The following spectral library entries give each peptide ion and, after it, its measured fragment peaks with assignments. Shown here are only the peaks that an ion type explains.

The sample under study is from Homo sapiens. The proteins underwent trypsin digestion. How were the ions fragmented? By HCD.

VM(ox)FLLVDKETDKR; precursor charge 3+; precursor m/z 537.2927
120.081=15.6 "imm. F"
158.093=2.6 "y1-NH3+"
175.119=32.4 "y1+"
183.113=17.3 "b2-CH4SO+"
185.165=12.0 "int(LV-CO)"
199.181=10.8 "int(LL-CO)"
213.160=3.5 "int(LV)"
227.176=9.7 "int(LL)"
233.165=23.7 "int(FL-CO)"
244.130=9.1 "int(DK)"
247.111=22.8 "b2+"
261.160=31.2 "int(FL)"
267.116=11.4 "int(M(ox)F-CO)"
295.111=11.4 "int(M(ox)F)"
303.214=100.0 "y2+"
328.187=3.5 "int(LVD)"
330.182=5.6 "b3-CH4SO+"
374.244=11.4 "int(FLL)"
388.718=6.5 "y6++"
394.179=10.6 "b3+"
408.195=19.9 "int(M(ox)FL)"
418.240=4.0 "y3+"
446.231=4.0 "y7++"
473.310=2.8 "int(FLLV)"
495.764=8.3 "y8++"
507.263=4.2 "b4+"
515.959=3.0 "precursor-CH4SO+++"
519.287=13.6 "y4+"
521.277=3.9 "int(M(ox)FLL)"
552.307=10.7 "y9++"
556.349=4.0 "b5-CH4SO+"
608.849=9.6 "y10++"
630.320=2.7 "y5-H2O+"
648.331=23.8 "y5+"
655.418=3.0 "b6-CH4SO+"
682.383=7.3 "y11++"
723.900=4.0 "y12-CH4SO++"
755.902=5.4 "y12++"
776.427=23.4 "y6+"
874.435=2.6 "y7-NH3+"
891.453=35.3 "y7+"
990.522=28.4 "y8+"
1085.601=2.9 "y9-H2O+"
1103.608=16.2 "y9+"
1216.693=3.0 "y10+"
ID confidence: very high

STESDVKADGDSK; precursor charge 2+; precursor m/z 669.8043
129.102=53.2 "y1-H2O+"
130.086=13.7 "y1-NH3+"
147.113=29.9 "y1+"
161.092=46.5 "a2+"
171.077=50.4 "b2-H2O+"
187.071=3.1 "int(AD)"
189.087=38.4 "b2+"
199.072=5.1 "int(ES-H2O)"
203.103=6.0 "int(TE-CO)"
213.087=5.0 "int(TE-H2O)"
216.134=12.7 "y2-H2O+"
217.081=3.2 "int(ES)"
217.118=3.7 "y2-NH3+"
228.171=5.9 "int(VK)"
231.097=11.0 "int(TE)"
234.145=100.0 "y2+"
300.119=38.5 "b3-H2O+"
302.135=3.3 "int(SDV)"
314.098=10.6 "int(ESD-H2O)"
315.166=5.6 "int(KAD)"
318.130=13.5 "b3+"
332.109=14.8 "int(ESD)"
349.172=4.0 "y3+"
359.120=3.4 "int(ADGD)"
360.680=4.2 "y7++"
387.152=5.6 "b4-H2O+"
401.209=3.6 "y8-H2O++"
406.193=27.3 "y4+"
410.215=8.8 "y8++"
414.235=5.7 "int(DVKA)"
431.177=4.5 "int(ESDV)"
433.157=5.5 "int(TESD)"
467.728=4.0 "y9++"
487.214=19.0 "b10-NH3++"
502.178=21.0 "b5-H2O+"
511.244=16.7 "y10++"
520.188=22.5 "b5+"
521.220=19.9 "y5+"
566.758=10.7 "y11-H2O++"
574.244=10.9 "y6-H2O+"
575.765=21.1 "y11++"
591.264=6.3 "a6+"
592.257=61.0 "y6+"
601.249=6.2 "b6-H2O+"
617.290=3.8 "y12-H2O++"
619.258=5.5 "b6+"
626.289=19.1 "y12++"
660.799=8.7 "precursor-H2O++"
702.345=4.0 "y7-H2O+"
720.352=50.1 "y7+"
801.414=4.2 "y8-H2O+"
818.392=6.0 "b8+"
819.422=37.8 "y8+"
916.442=6.5 "y9-H2O+"
933.415=10.0 "b9+"
934.449=24.5 "y9+"
1003.471=9.6 "y10-H2O+"
1021.480=48.3 "y10+"
1105.461=20.7 "b11+"
1132.511=15.0 "y11-H2O+"
1150.522=33.9 "y11+"
ID confidence: very high

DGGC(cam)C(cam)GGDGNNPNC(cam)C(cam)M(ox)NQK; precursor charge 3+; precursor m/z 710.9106
129.102=6.7 "y1-H2O+"
130.086=3.7 "y1-NH3+"
133.043=24.6 "imm. C(cam)"
145.060=4.3 "a2+"
147.113=10.9 "y1+"
173.055=8.1 "b2+"
212.066=4.3 "b3-H2O+"
212.103=13.1 "int(NP)"
218.059=5.2 "int(GC(cam))"
229.093=6.4 "int(NN)"
230.076=8.8 "b3+"
258.145=3.3 "y2-NH3+"
275.081=7.7 "int(NC(cam))"
362.112=9.1 "a4+"
372.097=6.1 "b4-H2O+"
389.213=7.6 "y3+"
390.108=24.0 "b4+"
428.663=3.6 "y6++"
485.677=5.8 "y7++"
502.209=10.7 "y8-CH4SO++"
525.694=22.5 "y8-NH3++"
534.206=100.0 "y8++"
536.245=6.5 "y4+"
550.140=16.1 "b5+"
589.142=3.9 "b6-H2O+"
591.231=6.0 "y9++"
607.156=5.7 "b6+"
664.183=3.8 "b7+"
696.278=19.2 "y5+"
779.207=9.4 "b8+"
782.775=5.9 "y14-NH3++"
792.308=9.8 "y6-CH4SO+"
818.210=5.2 "b9-H2O+"
836.224=4.6 "b9+"
856.308=37.9 "y6+"
862.805=7.5 "y15-NH3++"
932.268=6.6 "b10-H2O+"
950.274=12.9 "b10+"
953.325=5.5 "y7-NH3+"
970.354=25.6 "y7+"
1003.413=17.2 "y8-CH4SO+"
1047.287=13.7 "b11-NH3+"
1050.383=11.4 "y8-NH3+"
1064.315=17.6 "b11+"
1067.403=61.2 "y8+"
ID confidence: very high